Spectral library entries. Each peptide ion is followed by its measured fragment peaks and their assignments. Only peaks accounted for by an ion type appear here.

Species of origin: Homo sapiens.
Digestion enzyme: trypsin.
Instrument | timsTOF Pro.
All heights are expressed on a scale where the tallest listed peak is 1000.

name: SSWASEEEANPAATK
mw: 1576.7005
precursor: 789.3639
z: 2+
data:
- {mz: 248.165, I: 108, assignment: "y2"}
- {mz: 319.197, I: 213, assignment: "y3"}
- {mz: 343.145, I: 674, assignment: "b3-H2O"}
- {mz: 361.154, I: 189, assignment: "b3"}
- {mz: 414.180, I: 271, assignment: "b4-H2O"}
- {mz: 432.189, I: 587, assignment: "b4"}
- {mz: 487.289, I: 743, assignment: "y5"}
- {mz: 501.205, I: 155, assignment: "b5-H2O"}
- {mz: 519.220, I: 244, assignment: "b5"}
- {mz: 601.334, I: 644, assignment: "y6"}
- {mz: 630.253, I: 268, assignment: "b6-H2O"}
- {mz: 672.367, I: 519, assignment: "y7"}
- {mz: 693.822, I: 112, assignment: "y13-NH3++"}
- {mz: 702.324, I: 620, assignment: "y13++"}
- {mz: 780.851, I: 171, assignment: "prec-NH3++"}
- {mz: 801.413, I: 643, assignment: "y8"}
- {mz: 906.353, I: 140, assignment: "b8"}
- {mz: 930.448, I: 540, assignment: "y9"}
- {mz: 977.373, I: 107, assignment: "b9"}
- {mz: 1059.495, I: 292, assignment: "y10"}
- {mz: 1146.524, I: 1000, assignment: "y11"}
- {mz: 1217.562, I: 572, assignment: "y12"}
Certainty: confident, 99%

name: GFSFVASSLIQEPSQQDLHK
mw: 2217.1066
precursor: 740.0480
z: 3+
data:
- {mz: 258.109, I: 90, assignment: "internal QE"}
- {mz: 274.120, I: 189, assignment: "b3-H2O"}
- {mz: 292.129, I: 114, assignment: "b3"}
- {mz: 397.255, I: 107, assignment: "y3"}
- {mz: 421.189, I: 155, assignment: "b4-H2O"}
- {mz: 476.745, I: 103, assignment: "y8++"}
- {mz: 538.264, I: 149, assignment: "b5"}
- {mz: 596.791, I: 286, assignment: "y10-NH3++"}
- {mz: 605.298, I: 71, assignment: "y10++"}
- {mz: 661.844, I: 80, assignment: "y11++"}
- {mz: 753.382, I: 107, assignment: "y13-NH3++"}
- {mz: 761.901, I: 84, assignment: "y13++"}
- {mz: 805.414, I: 90, assignment: "y14++"}
- {mz: 805.914, I: 142, assignment: "y14++ isotope"}
- {mz: 840.932, I: 324, assignment: "y15++"}
- {mz: 841.428, I: 442, assignment: "y15++ isotope"}
- {mz: 855.430, I: 100, assignment: "y7"}
- {mz: 890.455, I: 73, assignment: "y16++"}
- {mz: 934.470, I: 65, assignment: "y8-H2O"}
- {mz: 952.483, I: 1000, assignment: "y8"}
- {mz: 964.005, I: 92, assignment: "y17++"}
- {mz: 1007.506, I: 127, assignment: "y18++"}
- {mz: 1008.013, I: 276, assignment: "y18++ isotope"}
- {mz: 1064.514, I: 82, assignment: "y9-NH3"}
- {mz: 1081.529, I: 278, assignment: "y9"}
- {mz: 1192.544, I: 120, assignment: "y10-NH3"}
- {mz: 1209.583, I: 306, assignment: "y10"}
Certainty: confident, 99%

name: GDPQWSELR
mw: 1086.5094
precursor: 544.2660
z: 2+
data:
- {mz: 288.201, I: 130, assignment: "y2"}
- {mz: 400.701, I: 47, assignment: "y6-H2O++"}
- {mz: 401.203, I: 65, assignment: "y6-NH3++"}
- {mz: 412.201, I: 119, assignment: "internal PQW"}
- {mz: 417.249, I: 128, assignment: "y3"}
- {mz: 449.731, I: 94, assignment: "y7-NH3++"}
- {mz: 458.240, I: 511, assignment: "y7++"}
- {mz: 499.235, I: 65, assignment: "internal PQWS"}
- {mz: 504.282, I: 530, assignment: "y4"}
- {mz: 584.246, I: 60, assignment: "b5"}
- {mz: 673.341, I: 77, assignment: "y5-NH3"}
- {mz: 690.359, I: 1000, assignment: "y5"}
- {mz: 800.406, I: 77, assignment: "y6-H2O"}
- {mz: 801.391, I: 226, assignment: "y6-NH3"}
- {mz: 818.418, I: 569, assignment: "y6"}
- {mz: 915.468, I: 333, assignment: "y7"}
- {mz: 916.473, I: 379, assignment: "y7 isotope"}
Certainty: confident, 99%

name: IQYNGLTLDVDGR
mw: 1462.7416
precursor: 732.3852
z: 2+
data:
- {mz: 242.151, I: 359, assignment: "b2"}
- {mz: 446.238, I: 345, assignment: "y4"}
- {mz: 561.260, I: 311, assignment: "y5"}
- {mz: 674.354, I: 295, assignment: "y6"}
- {mz: 775.397, I: 950, assignment: "y7"}
- {mz: 945.491, I: 315, assignment: "y9"}
- {mz: 1059.534, I: 532, assignment: "y10"}
- {mz: 1222.602, I: 1000, assignment: "y11"}
Certainty: confident, 99%